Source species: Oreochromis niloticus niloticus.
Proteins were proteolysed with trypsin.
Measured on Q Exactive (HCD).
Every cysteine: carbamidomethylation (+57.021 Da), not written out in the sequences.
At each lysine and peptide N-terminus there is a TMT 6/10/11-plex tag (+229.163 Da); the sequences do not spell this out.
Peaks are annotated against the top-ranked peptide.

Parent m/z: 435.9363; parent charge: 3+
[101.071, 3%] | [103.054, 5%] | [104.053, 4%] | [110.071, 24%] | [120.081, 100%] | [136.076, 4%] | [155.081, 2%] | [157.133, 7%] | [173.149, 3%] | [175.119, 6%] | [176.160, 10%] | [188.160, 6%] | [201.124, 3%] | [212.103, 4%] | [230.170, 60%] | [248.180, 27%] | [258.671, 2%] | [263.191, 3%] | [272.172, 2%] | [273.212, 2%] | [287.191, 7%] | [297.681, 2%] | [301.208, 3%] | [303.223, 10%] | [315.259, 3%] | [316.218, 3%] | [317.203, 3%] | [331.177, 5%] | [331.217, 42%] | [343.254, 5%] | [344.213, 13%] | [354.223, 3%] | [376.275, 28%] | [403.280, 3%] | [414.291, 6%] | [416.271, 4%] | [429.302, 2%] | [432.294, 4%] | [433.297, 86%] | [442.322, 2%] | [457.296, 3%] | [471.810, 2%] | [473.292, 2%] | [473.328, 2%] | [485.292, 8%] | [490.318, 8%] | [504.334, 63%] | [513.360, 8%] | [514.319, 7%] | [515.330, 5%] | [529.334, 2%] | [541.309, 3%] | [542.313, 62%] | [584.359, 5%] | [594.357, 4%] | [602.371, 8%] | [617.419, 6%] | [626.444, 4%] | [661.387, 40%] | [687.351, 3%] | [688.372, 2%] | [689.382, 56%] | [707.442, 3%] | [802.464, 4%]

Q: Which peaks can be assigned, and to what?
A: 376.275 (y1); 433.297 (y2); 504.334 (y3); 617.419 (y4); 331.217 (b1); 485.292 (b3); 542.313 (b4); 689.382 (b5); 802.464 (b6); 416.271 (y2-NH3); 303.223 (a1); 457.296 (a3); 514.319 (a4); 661.387 (a5); 155.081 (internal-PG); 212.103 (internal-PGG); 120.081 (immonium F); 230.170 (cleaved tag)

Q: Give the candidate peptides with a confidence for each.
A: TPGGFLAGK
Est. probability: 99%

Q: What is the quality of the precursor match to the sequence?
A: Theory gives m/z 435.9359; the error is then +1.0 ppm.

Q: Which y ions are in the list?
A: y1, y2, y3 and y4.

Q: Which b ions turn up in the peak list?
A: b1, b3, b4, b5 and b6.